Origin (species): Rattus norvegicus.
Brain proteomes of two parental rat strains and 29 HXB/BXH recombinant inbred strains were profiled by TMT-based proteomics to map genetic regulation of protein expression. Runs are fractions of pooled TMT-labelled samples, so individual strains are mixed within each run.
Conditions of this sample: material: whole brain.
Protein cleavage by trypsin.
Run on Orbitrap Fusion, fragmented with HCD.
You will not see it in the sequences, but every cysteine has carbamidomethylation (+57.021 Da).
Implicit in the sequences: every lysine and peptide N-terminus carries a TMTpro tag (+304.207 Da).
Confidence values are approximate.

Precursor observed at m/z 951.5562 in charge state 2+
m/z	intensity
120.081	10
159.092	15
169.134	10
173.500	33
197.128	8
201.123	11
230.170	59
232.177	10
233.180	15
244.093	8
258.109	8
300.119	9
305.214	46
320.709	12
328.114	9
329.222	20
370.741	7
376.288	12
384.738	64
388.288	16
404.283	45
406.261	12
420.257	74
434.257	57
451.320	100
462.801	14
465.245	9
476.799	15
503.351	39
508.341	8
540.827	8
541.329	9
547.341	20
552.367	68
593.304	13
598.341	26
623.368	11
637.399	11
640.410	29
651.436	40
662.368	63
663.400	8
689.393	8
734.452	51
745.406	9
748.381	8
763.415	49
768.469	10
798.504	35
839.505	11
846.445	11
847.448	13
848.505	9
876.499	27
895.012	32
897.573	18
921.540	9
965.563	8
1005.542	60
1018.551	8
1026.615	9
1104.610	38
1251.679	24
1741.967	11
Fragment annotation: 120.081 (imm. F), 201.123 (VT internal), 305.214 (whole tag), 406.261 (a(1)), 434.257 (b(1)), 451.320 (y(1)), 547.341 (b(2)), 552.367 (y(2)), 651.436 (y(3)), 662.368 (b(3)), 745.406 (b(4)-H2O), 763.415 (b(4)), 798.504 (y(4)), 848.505 (a(5)), 876.499 (b(5)), 897.573 (y(5)), 1005.542 (b(6)), 1026.615 (y(6)), 1104.610 (b(7)), 1251.679 (b(8))
Top hit: ELDTIEVFVTK
Estimated probability: 99%
Molecular formula: C75[13C]14H146N14[15N]4O26
Calculated mass: 1901.1007 Da
Mass error: -1.5 ppm
Explained intensity: 47%
Protein match: Alpha/beta hydrolase domain-containing protein 17A (Abhd17a, Q5XIJ5)
Species: Rattus norvegicus
Residues whose order the peaks leave open: none